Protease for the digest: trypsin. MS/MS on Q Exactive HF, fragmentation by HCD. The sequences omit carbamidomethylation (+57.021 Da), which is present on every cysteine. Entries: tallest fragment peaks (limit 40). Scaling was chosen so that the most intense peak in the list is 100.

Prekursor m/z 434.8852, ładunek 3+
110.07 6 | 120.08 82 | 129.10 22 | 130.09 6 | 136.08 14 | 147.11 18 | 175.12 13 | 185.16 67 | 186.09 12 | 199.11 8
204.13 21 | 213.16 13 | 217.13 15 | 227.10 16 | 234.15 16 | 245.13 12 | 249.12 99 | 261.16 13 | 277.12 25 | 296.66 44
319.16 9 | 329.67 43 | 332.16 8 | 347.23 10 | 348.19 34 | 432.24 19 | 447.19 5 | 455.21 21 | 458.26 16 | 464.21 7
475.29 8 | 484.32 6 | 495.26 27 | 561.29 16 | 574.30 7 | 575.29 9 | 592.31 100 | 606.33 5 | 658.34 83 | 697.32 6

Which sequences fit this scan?
FKEEYMQLSK (98%)

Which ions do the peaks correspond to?
Imm-F at 120.08 | y1-18 at 129.10 | y1 at 147.11 | y4-17 at 458.26 | y2 at 234.15 | Imm-Y at 136.08 | y3 at 347.23 | y4 at 475.29 | y1-17 at 130.09 | b5 at 697.32 | y5 at 606.33

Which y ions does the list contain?
y1, y2, y3, y4 and y5.